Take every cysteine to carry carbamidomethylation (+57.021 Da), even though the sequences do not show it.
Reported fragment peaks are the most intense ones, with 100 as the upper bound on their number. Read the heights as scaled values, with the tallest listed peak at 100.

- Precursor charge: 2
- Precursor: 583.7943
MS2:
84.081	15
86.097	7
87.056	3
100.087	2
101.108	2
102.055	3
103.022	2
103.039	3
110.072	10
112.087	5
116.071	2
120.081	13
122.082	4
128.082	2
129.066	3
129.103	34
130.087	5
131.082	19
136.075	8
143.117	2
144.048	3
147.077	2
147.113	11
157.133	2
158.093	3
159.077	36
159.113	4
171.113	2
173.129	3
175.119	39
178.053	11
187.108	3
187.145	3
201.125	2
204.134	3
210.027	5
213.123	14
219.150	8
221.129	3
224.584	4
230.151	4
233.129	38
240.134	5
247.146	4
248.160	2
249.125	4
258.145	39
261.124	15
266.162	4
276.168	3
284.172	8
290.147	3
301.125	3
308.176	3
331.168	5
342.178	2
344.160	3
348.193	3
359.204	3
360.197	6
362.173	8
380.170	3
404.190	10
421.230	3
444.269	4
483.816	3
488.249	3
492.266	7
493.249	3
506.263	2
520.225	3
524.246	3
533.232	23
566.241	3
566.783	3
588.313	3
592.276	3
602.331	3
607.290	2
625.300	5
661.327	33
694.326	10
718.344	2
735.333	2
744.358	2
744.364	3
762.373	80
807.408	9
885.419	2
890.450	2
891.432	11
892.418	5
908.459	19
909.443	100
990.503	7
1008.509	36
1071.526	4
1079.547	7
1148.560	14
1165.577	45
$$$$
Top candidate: SAVFTKENDR 99%
Mods: none
Elemental formula: C49H79N15O18
Calculated mass: 1165.5728 Da
Explained intensity: 57%
Bonds covered: 9 of 9
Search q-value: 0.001
Observed mass: 1165.574 Da
Cleavage: one end was not made by the enzyme
What each peak is:
- y1+, 175.119
- y2+, 290.147
- y3+, 404.190
- y4+, 533.232
- y5+, 661.327
- y5++, 331.168
- y6+, 762.373
- y7+, 909.443
- y8+, 1008.509
- y9+, 1079.547
- b2+, 159.077
- b3+, 258.145
- b5+, 506.263
- y1-NH3+, 158.093
- y6-H2O+, 744.364
- y7-H2O+, 891.432
- y7-NH3+, 892.418
- y8-H2O+, 990.503
- b3-H2O+, 240.134
- b5-H2O+, 488.249
- a2+, 131.082
- a3+, 230.151
- int(AV-CO), 143.117
- int(AV), 171.113
- int(VF-CO), 219.150
- int(FT-CO), 221.129
- int(VF), 247.146
- int(FT), 249.125
- int(VFT), 348.193
- immonium K-NH3, 84.081
- immonium N, 87.056
- immonium K, 101.108
- immonium E, 102.055
- immonium R-NH3, 112.087
- immonium F, 120.081

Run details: The study covers Chlamydomonas reinhardtii and Saccharomyces cerevisiae. Experimental condition: material: cell lysate; medium: full medium with 2% glucose; extract: GFP-Trap co-immunoprecipitation, on-bead tryptic digest. The protease here was trypsin. Data acquired on Q Exactive HF. Fragment m/z values are singly charged equivalents where a charge could be assigned, and as recorded otherwise.